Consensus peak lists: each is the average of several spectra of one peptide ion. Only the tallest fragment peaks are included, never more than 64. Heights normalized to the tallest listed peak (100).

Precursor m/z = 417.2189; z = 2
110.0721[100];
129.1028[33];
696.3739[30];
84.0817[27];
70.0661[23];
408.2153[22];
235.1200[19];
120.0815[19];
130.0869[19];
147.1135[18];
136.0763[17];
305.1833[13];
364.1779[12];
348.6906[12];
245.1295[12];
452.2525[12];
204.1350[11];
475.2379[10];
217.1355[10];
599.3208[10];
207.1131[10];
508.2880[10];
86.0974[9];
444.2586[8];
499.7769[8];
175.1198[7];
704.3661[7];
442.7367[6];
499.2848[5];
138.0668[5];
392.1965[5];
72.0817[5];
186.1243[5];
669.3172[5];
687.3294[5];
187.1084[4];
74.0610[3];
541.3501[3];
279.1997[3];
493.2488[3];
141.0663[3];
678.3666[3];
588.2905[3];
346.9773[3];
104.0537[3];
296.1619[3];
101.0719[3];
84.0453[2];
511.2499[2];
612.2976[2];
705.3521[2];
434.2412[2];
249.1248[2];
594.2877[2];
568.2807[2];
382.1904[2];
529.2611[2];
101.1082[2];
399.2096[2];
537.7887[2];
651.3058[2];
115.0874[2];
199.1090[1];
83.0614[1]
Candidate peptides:
  HPFFTGK | 99%
Modified residues: none; Molecular formula: C41H56N10O9; Calculated mass: 832.4232 Da; From protein: Large ribosomal subunit protein bL31 (rpmE, P0A7M9); Position in protein: 41-47
Fragment annotation:
immonium P: 70.0661
immonium T: 74.0610
immonium K-NH3: 84.0817
immonium K: 101.1082
immonium H: 110.0721
immonium F: 120.0815
y1-H2O: 129.1028
y1-NH3: 130.0869
y1: 147.1135
y2-H2O: 186.1243
y2-NH3: 187.1084
y2: 204.1350
internal PF-CO: 217.1355
b2: 235.1200
internal PF: 245.1295
internal FT: 249.1248
y3: 305.1833
y6++: 348.6906
b3-H2O: 364.1779
b3: 382.1904
internal PFF: 392.1965
p-H2O++: 408.2153
y4-H2O: 434.2412
y4: 452.2525
internal PFFT: 493.2488
b4-H2O: 511.2499
b4: 529.2611
y5: 599.3208
b5-H2O: 612.2976
b6-H2O: 669.3172
y6-H2O: 678.3666
b6: 687.3294
y6: 696.3739

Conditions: The sample under study is from Escherichia coli. These are HCD spectra.